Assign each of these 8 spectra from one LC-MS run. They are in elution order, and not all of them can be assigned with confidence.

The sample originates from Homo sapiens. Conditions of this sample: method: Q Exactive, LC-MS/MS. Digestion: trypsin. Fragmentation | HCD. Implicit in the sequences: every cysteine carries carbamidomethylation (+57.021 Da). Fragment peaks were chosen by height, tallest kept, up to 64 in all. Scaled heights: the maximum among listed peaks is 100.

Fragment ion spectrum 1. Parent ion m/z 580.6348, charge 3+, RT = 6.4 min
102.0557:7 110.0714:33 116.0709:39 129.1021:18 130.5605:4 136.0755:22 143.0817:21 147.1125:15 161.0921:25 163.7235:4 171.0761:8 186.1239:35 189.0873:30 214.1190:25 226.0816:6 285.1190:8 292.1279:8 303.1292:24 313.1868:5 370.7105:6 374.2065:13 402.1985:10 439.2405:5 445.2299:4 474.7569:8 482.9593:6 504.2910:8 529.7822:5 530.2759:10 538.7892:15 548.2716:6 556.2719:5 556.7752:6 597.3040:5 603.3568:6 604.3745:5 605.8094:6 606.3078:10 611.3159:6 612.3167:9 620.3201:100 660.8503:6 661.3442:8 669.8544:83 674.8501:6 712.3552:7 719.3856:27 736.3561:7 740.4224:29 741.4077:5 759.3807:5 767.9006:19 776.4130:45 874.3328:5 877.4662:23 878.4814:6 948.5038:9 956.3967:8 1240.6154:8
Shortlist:
- STNVVYQAHHVSRNK (confidence 99%)
Precursor mass error: -2.1 ppm
Explained intensity: 77%
Measured neutral mass: 1738.883 Da
Fragment annotation: 110.0714 = imm. H, 129.1021 = y1-H2O, 136.0755 = imm. Y, 147.1125 = y1, 161.0921 = a2, 171.0761 = b2-H2O, 186.1239 = internal NV-CO, 189.0873 = b2, 214.1190 = internal NV, 285.1190 = b3-H2O, 292.1279 = internal YQ, 303.1292 = b3, 313.1868 = internal NVV, 370.7105 = y6^2, 402.1985 = b4, 439.2405 = y7^2, 445.2299 = internal AHHV, 474.7569 = y8^2, 504.2910 = y4, 529.7822 = y9-H2O^2, 530.2759 = y9-NH3^2, 538.7892 = y9^2, 603.3568 = y5, 611.3159 = y10-H2O^2, 620.3201 = y10^2, 660.8503 = y11-H2O^2, 661.3442 = y11-NH3^2, 669.8544 = y11^2, 719.3856 = y12^2, 740.4224 = y6, 767.9006 = y13-NH3^2, 776.4130 = y13^2, 877.4662 = y7, 948.5038 = y8

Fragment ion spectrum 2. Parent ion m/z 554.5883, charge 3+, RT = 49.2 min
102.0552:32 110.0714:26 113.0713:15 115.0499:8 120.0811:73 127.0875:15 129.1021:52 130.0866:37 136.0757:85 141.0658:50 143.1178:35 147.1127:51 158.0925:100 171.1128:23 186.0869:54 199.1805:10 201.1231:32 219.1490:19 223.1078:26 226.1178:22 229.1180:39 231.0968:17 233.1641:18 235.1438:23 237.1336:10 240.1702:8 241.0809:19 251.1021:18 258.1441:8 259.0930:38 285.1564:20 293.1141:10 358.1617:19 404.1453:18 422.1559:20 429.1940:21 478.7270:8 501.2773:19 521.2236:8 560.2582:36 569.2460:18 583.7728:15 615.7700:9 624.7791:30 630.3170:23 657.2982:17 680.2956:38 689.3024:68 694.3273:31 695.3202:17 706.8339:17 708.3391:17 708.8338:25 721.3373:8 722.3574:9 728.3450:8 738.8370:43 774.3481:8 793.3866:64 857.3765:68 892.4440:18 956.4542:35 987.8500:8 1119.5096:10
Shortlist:
- NAVEEYVYEM(ox)RDK (confidence 99%)
Precursor mass error: +1.7 ppm
Explained intensity: 72%
Measured neutral mass: 1660.743 Da
Fragment annotation: 102.0552 = imm. E, 129.1021 = y1-H2O, 130.0866 = y1-NH3, 136.0757 = imm. Y, 143.1178 = internal AV-CO, 147.1127 = y1, 158.0925 = a2, 171.1128 = internal AV, 186.0869 = b2, 201.1231 = internal VE-CO, 229.1180 = internal VE, 231.0968 = internal EE-CO, 241.0809 = internal EE-H2O, 259.0930 = internal EE, 285.1564 = b3, 293.1141 = internal EY, 358.1617 = internal VEE, 404.1453 = internal EEY-H2O, 422.1559 = internal EEY, 429.1940 = y6^2, 478.7270 = y7^2, 501.2773 = y4-CH4SO, 521.2236 = internal VEEY, 560.2582 = y8^2, 615.7700 = y9-H2O^2, 624.7791 = y9^2, 630.3170 = y5-CH4SO, 657.2982 = y10-CH4SO^2, 680.2956 = y10-H2O^2, 689.3024 = y10^2, 694.3273 = y5, 706.8339 = y11-CH4SO^2, 738.8370 = y11^2, 774.3481 = y12^2, 793.3866 = y6-CH4SO, 857.3765 = y6, 956.4542 = y7, 1119.5096 = y8

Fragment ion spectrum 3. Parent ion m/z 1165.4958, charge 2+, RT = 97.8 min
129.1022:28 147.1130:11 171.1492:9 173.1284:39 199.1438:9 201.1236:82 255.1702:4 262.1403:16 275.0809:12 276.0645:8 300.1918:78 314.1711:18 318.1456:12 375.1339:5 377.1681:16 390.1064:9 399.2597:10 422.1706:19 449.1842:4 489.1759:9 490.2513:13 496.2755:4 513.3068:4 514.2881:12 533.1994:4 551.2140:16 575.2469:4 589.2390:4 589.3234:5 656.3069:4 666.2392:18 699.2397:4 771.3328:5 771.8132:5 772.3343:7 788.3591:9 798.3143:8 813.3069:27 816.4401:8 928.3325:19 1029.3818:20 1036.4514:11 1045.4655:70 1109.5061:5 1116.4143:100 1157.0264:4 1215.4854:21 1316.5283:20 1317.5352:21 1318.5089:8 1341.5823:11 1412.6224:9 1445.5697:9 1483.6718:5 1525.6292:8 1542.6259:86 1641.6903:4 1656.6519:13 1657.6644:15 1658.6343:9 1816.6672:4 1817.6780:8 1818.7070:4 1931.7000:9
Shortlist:
- TVVVNCN(deam)PETVSTDFDECDK (confidence 75%)
- TVVVN(deam)CNPETVSTDFDECDK (confidence 20%)
Localization is not certain.
Measured neutral mass: 2328.977 Da
Fragment annotation (first sequence): 129.1022 = y1-H2O, 147.1130 = y1, 171.1492 = internal VV-CO, 173.1284 = a2, 199.1438 = internal VV, 201.1236 = b2, 262.1403 = y2, 275.0809 = internal NC, 276.0645 = internal CN(deam), 300.1918 = b3, 390.1064 = internal NCN(deam), 399.2597 = b4, 422.1706 = y3, 489.1759 = internal VNCN(deam), 496.2755 = b5-NH3, 513.3068 = b5, 533.1994 = y4-H2O, 551.2140 = y4, 656.3069 = b6-NH3, 666.2392 = y5, 771.3328 = b7-NH3, 771.8132 = y13^2, 788.3591 = b7, 813.3069 = y6, 928.3325 = y7, 1029.3818 = y8, 1116.4143 = y9, 1215.4854 = y10, 1316.5283 = y11, 1317.5352 = y11 13C, 1445.5697 = y12, 1542.6259 = y13, 1657.6644 = y14, 1817.6780 = y15

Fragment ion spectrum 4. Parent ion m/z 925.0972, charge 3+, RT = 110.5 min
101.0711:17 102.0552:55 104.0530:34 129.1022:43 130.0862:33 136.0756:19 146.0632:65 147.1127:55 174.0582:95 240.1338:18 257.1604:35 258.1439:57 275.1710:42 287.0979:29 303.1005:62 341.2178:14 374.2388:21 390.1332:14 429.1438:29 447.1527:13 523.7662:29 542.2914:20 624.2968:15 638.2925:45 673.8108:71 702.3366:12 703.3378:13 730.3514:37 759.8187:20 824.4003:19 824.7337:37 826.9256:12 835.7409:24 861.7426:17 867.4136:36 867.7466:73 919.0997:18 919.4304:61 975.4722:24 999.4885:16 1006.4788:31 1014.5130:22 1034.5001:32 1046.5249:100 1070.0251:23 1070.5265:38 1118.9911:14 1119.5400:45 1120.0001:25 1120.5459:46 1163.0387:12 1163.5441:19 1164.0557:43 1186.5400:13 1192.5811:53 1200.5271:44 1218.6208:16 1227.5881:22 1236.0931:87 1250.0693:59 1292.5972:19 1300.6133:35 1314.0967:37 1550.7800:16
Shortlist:
- (ac)-MESGSTAASEEARSLRECELYVQK (confidence 90%)
Precursor mass error: +0.1 ppm
Explained intensity: 67%
Measured neutral mass: 2772.270 Da
Fragment annotation: 101.0711 = imm. Q, 102.0552 = imm. E, 104.0530 = imm. M, 129.1022 = y1-H2O, 130.0862 = y1-NH3, 136.0756 = imm. Y, 146.0632 = a1, 147.1127 = y1, 174.0582 = b1, 257.1604 = y2-H2O, 258.1439 = y2-NH3, 275.1710 = y2, 303.1005 = b2, 374.2388 = y3, 390.1332 = b3, 429.1438 = b4-H2O, 447.1527 = b4, 824.4003 = y22^3, 824.7337 = y22^3 13C, 867.4136 = y23^3, 867.7466 = y23^3 13C, 919.0997 = p-H2O^3, 919.4304 = p-NH3^3, 1034.5001 = y17^2, 1070.0251 = y18^2, 1070.5265 = y18^2 13C, 1118.9911 = b20^2, 1120.5459 = y19^2, 1164.0557 = y20^2, 1192.5811 = y21^2, 1200.5271 = b21^2, 1227.5881 = y22-NH3^2, 1236.0931 = y22^2, 1250.0693 = b22^2, 1300.6133 = y23^2, 1314.0967 = b23^2

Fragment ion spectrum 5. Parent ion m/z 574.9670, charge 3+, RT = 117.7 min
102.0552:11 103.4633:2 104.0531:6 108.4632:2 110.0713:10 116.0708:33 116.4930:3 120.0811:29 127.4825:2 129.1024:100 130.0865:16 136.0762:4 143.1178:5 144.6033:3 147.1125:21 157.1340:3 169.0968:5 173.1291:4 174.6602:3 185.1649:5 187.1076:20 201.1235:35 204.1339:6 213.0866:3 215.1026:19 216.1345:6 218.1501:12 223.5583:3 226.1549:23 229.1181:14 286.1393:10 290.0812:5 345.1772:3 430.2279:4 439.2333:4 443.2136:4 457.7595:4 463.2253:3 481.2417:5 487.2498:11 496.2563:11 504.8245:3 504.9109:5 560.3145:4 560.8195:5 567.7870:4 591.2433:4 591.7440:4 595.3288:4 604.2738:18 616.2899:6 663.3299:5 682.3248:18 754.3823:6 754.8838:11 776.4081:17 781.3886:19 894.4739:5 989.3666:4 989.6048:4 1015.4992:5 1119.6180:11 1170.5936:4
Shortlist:
- SKECVPKLVADFMAK (confidence 99%)
Precursor mass error: -3.1 ppm
Explained intensity: 55%
Measured neutral mass: 1721.879 Da
Fragment annotation: 102.0552 = imm. E, 104.0531 = imm. M, 120.0811 = imm. F, 129.1024 = y1-H2O, 130.0865 = y1-NH3, 147.1125 = y1, 201.1235 = y2-NH3, 216.1345 = b2, 218.1501 = y2, 286.1393 = internal VAD, 345.1772 = b3, 439.2333 = y8-NH3^2, 496.2563 = y4, 560.3145 = y10^2, 560.8195 = y10^2 13C, 604.2738 = b5, 682.3248 = y6, 754.3823 = y13^2, 781.3886 = y7, 894.4739 = y8, 1119.6180 = y10

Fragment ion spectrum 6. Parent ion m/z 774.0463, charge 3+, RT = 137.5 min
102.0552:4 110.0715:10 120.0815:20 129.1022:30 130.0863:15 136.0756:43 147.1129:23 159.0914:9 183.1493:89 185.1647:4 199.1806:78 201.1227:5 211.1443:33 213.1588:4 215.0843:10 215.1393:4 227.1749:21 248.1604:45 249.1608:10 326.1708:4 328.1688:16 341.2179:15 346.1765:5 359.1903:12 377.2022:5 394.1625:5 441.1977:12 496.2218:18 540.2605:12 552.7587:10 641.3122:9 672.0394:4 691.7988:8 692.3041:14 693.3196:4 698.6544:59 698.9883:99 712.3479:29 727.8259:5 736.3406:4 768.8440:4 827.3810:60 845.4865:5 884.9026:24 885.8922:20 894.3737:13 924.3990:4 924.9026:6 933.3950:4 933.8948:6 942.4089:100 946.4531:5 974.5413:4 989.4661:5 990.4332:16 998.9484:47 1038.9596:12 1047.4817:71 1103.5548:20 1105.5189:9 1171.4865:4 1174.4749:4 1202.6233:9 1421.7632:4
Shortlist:
- LLPLN(deam)DCRYALYDATYETK (confidence 99%)
Precursor mass error: +3.3 ppm
Explained intensity: 72%
Measured neutral mass: 2319.117 Da
Fragment annotation: 102.0552 = imm. E, 129.1022 = y1-H2O, 130.0863 = y1-NH3, 136.0756 = imm. Y, 147.1129 = y1, 183.1493 = internal LP-CO, 199.1806 = a2, 211.1443 = internal LP, 227.1749 = b2, 248.1604 = y2, 326.1708 = internal PLN(deam), 359.1903 = y3-H2O, 377.2022 = y3, 394.1625 = internal TYE, 441.1977 = internal PLN(deam)D, 540.2605 = y4, 641.3122 = y5, 698.6544 = y17^3, 698.9883 = y17^3 13C, 712.3479 = y6, 884.9026 = y14^2, 933.3950 = y15-H2O^2, 933.8948 = y15-NH3^2, 942.4089 = y15^2, 990.4332 = y8, 998.9484 = y16^2, 1038.9596 = y17-NH3^2, 1047.4817 = y17^2

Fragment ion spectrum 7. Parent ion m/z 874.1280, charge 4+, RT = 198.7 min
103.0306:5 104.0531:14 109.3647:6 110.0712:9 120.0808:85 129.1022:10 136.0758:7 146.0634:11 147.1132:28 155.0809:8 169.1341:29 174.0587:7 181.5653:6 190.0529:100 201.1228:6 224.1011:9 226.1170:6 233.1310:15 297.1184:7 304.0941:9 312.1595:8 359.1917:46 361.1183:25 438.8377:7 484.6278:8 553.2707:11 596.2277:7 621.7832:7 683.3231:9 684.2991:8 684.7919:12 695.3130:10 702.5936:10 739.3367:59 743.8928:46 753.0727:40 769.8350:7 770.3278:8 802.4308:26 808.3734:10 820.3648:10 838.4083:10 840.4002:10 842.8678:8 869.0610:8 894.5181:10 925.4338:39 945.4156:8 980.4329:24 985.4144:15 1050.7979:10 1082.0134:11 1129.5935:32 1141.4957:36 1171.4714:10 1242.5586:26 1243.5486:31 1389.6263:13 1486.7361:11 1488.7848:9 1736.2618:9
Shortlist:
- (ac)-M(ox)NGPVDGLCDHSLSEGVFMFTSESVGEGHPDK (confidence 90%)
Precursor mass error: -2.3 ppm
Explained intensity: 52%
Measured neutral mass: 3492.483 Da
Fragment annotation: 104.0531 = imm. M, 110.0712 = imm. H, 120.0808 = imm. F, 129.1022 = y1-H2O, 147.1132 = y1, 155.0809 = internal GP, 190.0529 = b1, 201.1228 = internal SL, 297.1184 = b3-CH4SO, 304.0941 = b2, 359.1917 = y3, 361.1183 = b3, 553.2707 = y5, 621.7832 = y12^2, 695.3130 = y13^2, 739.3367 = y7, 838.4083 = y8, 925.4338 = y9, 1141.4957 = y11, 1242.5586 = y12, 1389.6263 = y13

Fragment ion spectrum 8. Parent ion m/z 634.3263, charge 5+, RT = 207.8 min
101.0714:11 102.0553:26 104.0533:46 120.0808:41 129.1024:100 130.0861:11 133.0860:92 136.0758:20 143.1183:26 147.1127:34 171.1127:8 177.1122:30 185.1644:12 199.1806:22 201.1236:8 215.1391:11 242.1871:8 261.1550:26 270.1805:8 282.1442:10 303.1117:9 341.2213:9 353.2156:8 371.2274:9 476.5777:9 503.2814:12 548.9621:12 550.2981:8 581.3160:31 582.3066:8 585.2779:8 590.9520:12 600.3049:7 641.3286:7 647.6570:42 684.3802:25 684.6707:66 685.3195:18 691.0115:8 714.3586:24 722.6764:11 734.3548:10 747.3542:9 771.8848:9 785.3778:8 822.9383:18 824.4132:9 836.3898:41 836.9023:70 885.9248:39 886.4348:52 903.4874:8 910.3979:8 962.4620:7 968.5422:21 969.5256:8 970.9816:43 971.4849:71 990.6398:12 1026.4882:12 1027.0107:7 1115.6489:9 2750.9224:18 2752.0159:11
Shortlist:
- LKLEAELGNMQGLVEDFKNKYEDEINK (confidence 98%)
Precursor mass error: +3.0 ppm
Explained intensity: 54%
Measured neutral mass: 3166.595 Da
Fragment annotation: 101.0714 = imm. Q, 102.0553 = imm. E, 104.0533 = imm. M, 120.0808 = imm. F, 129.1024 = y1-H2O, 130.0861 = y1-NH3, 136.0758 = imm. Y, 147.1127 = y1, 242.1871 = b2, 261.1550 = y2, 270.1805 = internal GLV, 303.1117 = internal GNM, 353.2156 = internal KLE-H2O, 371.2274 = internal KLE, 476.5777 = y11^3, 503.2814 = y4, 550.2981 = b10^2, 590.9520 = y14^3, 600.3049 = y5-H2O, 647.6570 = y16^3, 684.3802 = b6, 714.3586 = y11^2, 747.3542 = y6, 771.8848 = y12^2, 836.3898 = y13^2, 885.9248 = y14^2, 910.3979 = y7, 962.4620 = y16-NH3^2, 968.5422 = b9, 970.9816 = y16^2, 971.4849 = y16^2 13C, 1026.4882 = y17-NH3^2